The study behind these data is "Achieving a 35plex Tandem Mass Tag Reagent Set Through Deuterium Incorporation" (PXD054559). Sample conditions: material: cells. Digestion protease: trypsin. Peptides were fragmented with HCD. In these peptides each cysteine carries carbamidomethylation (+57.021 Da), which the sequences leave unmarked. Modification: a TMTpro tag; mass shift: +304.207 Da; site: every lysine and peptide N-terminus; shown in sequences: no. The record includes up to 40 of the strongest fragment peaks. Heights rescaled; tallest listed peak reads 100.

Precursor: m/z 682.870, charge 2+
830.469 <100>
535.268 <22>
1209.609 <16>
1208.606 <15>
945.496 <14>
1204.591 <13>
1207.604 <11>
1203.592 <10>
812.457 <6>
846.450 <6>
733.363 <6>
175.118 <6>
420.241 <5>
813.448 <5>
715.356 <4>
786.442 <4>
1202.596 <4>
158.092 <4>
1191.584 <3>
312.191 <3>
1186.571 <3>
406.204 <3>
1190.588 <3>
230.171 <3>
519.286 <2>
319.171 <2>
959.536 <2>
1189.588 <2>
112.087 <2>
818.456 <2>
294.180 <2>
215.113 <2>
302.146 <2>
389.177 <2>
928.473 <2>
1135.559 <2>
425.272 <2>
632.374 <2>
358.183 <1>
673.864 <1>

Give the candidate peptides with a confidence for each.
1. DDPTLLSSGR, very high

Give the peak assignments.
[(175.118, "y(1)"), (319.171, "y(3)"), (406.204, "y(4)"), (519.286, "y(5)"), (632.374, "y(6)"), (830.469, "y(8)"), (945.496, "y(9)"), (420.241, "b(1)"), (535.268, "b(2)"), (733.363, "b(4)"), (846.450, "b(5)"), (959.536, "b(6)"), (158.092, "y(1)-NH3"), (215.113, "y(2)-NH3"), (302.146, "y(3)-NH3"), (389.177, "y(4)-NH3"), (812.457, "y(8)-H2O"), (813.448, "y(8)-NH3"), (928.473, "y(9)-NH3"), (715.356, "b(4)-H2O"), (818.456, "a(5)"), (673.864, "precursor-H2O^2"), (294.180, "PTL-H2O internal"), (312.191, "PTL internal"), (425.272, "PTLL internal"), (112.087, "immonium R-NH3")]

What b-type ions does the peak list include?
b1, b2, b4, b5 and b6.

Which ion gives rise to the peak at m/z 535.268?
The peak at m/z 535.268 comes from b(2), that is, the first 2 residues (DD), charge 1+.

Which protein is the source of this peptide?
Protein-L-isoaspartate(D-aspartate) O-methyltransferase (PCMT1, P22061), residues 126 to 135.

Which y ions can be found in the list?
y1, y3, y4, y5, y6, y8 and y9.